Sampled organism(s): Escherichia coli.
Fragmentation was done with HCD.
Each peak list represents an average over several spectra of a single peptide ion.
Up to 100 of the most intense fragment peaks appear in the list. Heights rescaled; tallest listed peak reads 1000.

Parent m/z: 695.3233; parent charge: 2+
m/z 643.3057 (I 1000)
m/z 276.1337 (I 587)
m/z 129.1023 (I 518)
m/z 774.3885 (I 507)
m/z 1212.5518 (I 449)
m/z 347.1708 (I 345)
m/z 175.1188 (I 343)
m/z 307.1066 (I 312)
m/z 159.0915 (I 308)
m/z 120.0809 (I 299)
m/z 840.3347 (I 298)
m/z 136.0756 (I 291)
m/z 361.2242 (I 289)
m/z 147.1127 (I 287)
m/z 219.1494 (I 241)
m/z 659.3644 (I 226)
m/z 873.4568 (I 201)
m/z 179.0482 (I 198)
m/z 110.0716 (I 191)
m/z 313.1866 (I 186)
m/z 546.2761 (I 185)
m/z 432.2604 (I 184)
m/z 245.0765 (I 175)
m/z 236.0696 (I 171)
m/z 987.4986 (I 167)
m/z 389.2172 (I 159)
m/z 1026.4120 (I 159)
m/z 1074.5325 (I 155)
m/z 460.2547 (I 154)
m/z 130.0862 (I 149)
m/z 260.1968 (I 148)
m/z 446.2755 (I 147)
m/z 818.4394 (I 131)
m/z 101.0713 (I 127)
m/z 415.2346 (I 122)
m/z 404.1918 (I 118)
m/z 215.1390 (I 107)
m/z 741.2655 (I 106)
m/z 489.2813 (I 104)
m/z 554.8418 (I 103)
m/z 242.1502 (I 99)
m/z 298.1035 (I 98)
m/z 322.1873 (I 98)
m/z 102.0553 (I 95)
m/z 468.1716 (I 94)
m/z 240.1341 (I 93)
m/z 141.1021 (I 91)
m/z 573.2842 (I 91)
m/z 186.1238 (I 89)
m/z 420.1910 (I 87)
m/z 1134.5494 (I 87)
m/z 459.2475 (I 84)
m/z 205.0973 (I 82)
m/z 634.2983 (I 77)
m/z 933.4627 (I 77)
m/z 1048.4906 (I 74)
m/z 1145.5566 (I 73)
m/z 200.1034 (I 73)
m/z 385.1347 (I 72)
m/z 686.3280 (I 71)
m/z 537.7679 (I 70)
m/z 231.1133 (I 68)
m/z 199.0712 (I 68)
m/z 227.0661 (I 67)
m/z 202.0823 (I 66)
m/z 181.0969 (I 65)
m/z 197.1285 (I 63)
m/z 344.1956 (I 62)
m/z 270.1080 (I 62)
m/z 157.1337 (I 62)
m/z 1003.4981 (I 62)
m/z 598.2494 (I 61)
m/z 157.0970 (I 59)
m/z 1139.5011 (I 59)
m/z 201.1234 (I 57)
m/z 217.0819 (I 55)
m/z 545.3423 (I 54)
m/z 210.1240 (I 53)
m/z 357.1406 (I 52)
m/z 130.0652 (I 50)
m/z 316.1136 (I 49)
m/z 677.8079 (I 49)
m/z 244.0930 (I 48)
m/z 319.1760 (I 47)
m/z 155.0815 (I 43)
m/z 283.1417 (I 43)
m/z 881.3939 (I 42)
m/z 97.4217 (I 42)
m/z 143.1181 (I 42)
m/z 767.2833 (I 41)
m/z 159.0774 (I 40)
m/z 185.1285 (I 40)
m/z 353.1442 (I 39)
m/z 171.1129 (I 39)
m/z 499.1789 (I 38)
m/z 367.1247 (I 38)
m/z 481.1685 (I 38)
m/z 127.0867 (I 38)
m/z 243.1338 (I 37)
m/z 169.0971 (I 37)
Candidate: EDASNVDLSHFR
Confidence: high, 99%
Not ruled out: none close
Mods: none; Theoretical neutral mass: 1388.6321 Da; Explained intensity: 24%; From protein: Aminopeptidase N (pepN, P04825); Protein's organism: Escherichia coli; Stretches of unproven order: E1-D2
Fragment ions:
- a1, 102.0553
- H immonium, 110.0716
- F immonium, 120.0809
- y1, 175.1188
- a2, 217.0819
- b2-18, 227.0661
- b2, 245.0765
- b3-18, 298.1035
- b3, 316.1136
- y2, 322.1873
- b4-18, 385.1347
- y3, 459.2475
- b5-18, 499.1789
- y9^2, 537.7679
- y4, 546.2761
- y10^2, 573.2842
- b6-18, 598.2494
- y5, 659.3644
- y6, 774.3885
- y7, 873.4568
- y8, 987.4986
- y9, 1074.5325